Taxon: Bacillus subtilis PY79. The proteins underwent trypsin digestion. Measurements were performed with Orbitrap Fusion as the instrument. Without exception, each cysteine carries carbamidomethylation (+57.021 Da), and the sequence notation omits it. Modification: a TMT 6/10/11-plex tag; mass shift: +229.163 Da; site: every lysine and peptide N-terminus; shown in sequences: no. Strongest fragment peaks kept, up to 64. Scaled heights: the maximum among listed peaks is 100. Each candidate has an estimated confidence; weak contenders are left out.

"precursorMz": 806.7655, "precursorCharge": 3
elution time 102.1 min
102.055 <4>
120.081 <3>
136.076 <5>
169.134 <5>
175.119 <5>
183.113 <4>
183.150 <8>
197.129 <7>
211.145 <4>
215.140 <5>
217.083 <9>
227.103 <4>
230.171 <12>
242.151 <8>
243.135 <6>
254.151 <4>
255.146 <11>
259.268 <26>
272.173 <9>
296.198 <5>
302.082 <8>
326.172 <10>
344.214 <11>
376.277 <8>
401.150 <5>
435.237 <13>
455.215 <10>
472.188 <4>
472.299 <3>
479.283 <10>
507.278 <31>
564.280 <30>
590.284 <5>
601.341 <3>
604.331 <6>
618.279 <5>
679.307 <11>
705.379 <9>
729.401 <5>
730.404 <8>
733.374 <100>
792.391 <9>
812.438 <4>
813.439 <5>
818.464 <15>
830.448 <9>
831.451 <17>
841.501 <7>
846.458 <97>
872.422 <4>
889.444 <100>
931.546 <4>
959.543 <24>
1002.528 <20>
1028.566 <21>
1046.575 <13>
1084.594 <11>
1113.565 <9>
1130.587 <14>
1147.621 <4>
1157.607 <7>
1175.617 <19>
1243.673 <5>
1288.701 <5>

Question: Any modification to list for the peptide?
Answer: No, there is none to report.

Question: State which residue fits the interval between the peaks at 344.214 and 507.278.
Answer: A difference of 163.064 is observed; it matches tyrosine (Y), residue mass 163.063.

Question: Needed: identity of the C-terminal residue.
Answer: R, arginine.

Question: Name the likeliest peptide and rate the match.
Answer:
#1 NYPELISELQIPLDEYPR	99%

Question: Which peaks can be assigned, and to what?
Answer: y(7) at 889.44, b(4) at 733.37, b(5) at 846.46, b(2) at 507.28, y(4) at 564.28, b(6) at 959.54, b(7)-H2O at 1028.57, y(8) at 1002.53, b(8) at 1175.62, a(5) at 818.46, y(9) at 1130.59, y(3) at 435.24, b(7) at 1046.58, intact tag at 230.17, y(2)-NH3 at 255.15, b(1) at 344.21, y(5) at 679.31, internal PLDE at 455.22, internal PLD at 326.17, a(2) at 479.28, y(9)-NH3 at 1113.57, y(6) at 792.39, a(4) at 705.38, internal SE at 217.08, y(2) at 272.17, internal IP-CO at 183.15, internal LQ at 242.15, b(8)-H2O at 1157.61, b(3) at 604.33, internal EL at 243.14, internal PLDEY at 618.28, y(10) at 1243.67, y(1) at 175.12, imm Y at 136.08, b(9) at 1288.70, internal EL-CO at 215.14, y(7)-NH3 at 872.42, internal PE at 227.10, a(6) at 931.55, internal IP at 211.15, a(8) at 1147.62, imm E at 102.06

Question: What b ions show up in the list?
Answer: b1, b2, b3, b4, b5, b6, b7, b8 and b9.

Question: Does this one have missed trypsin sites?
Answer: No missed sites.